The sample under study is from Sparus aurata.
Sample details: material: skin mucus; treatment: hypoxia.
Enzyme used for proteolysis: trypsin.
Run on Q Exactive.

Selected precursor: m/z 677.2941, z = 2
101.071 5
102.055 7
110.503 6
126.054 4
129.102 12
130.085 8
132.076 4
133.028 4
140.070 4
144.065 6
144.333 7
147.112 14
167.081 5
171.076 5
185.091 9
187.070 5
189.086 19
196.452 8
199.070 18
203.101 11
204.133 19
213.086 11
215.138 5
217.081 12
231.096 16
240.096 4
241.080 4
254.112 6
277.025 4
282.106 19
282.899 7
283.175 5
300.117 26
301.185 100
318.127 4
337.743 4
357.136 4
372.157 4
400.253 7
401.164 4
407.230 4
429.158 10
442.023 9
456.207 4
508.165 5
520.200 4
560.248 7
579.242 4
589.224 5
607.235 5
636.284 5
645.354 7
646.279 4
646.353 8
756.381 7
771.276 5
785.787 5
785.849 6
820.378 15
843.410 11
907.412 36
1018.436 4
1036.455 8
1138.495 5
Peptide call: DTTESGSEM(+15.99)VPGK (confidence 0.99)
Calculated monoisotopic mass: 1352.5766 Da
From protein: Regulator of chromosome condensation 1 (RCC1, A0A671W5U6)
Precursor neutral mass: 1352.574 Da
Order not fixed by the main ion series: D1-T2, G6-M9
Annotated peaks:
101.071 5 unassigned
102.055 7 immonium E
110.503 6 unassigned
126.054 4 unassigned
129.102 12 y1-H2O
130.085 8 y1-NH3
132.076 4 unassigned
133.028 4 unassigned
140.070 4 unassigned
144.065 6 unassigned
144.333 7 unassigned
147.112 14 y1
167.081 5 unassigned
171.076 5 unassigned
185.091 9 internal-TT-H2O
187.070 5 unassigned
189.086 19 a2
196.452 8 unassigned
199.070 18 b2-H2O
203.101 11 internal-TT
204.133 19 y2
213.086 11 internal-TE-H2O
215.138 5 unassigned
217.081 12 b2
231.096 16 internal-TE
240.096 4 unassigned
241.080 4 unassigned
254.112 6 unassigned
277.025 4 unassigned
282.106 19 unassigned
282.899 7 unassigned
283.175 5 y3-H2O
300.117 26 b3-H2O
301.185 100 y3
318.127 4 b3
337.743 4 unassigned
357.136 4 unassigned
372.157 4 unassigned
400.253 7 y4
401.164 4 unassigned
407.230 4 unassigned
429.158 10 b4-H2O
442.023 9 unassigned
456.207 4 unassigned
508.165 5 unassigned
520.200 4 unassigned
560.248 7 y11-H2O²⁺
579.242 4 unassigned
589.224 5 unassigned
607.235 5 unassigned
636.284 5 unassigned
645.354 7 unassigned
646.279 4 unassigned
646.353 8 unassigned
756.381 7 y8-CH4SO
771.276 5 unassigned
785.787 5 unassigned
785.849 6 unassigned
820.378 15 y8
843.410 11 y9-CH4SO
907.412 36 y9
1018.436 4 y10-H2O
1036.455 8 y10
1138.495 5 unassigned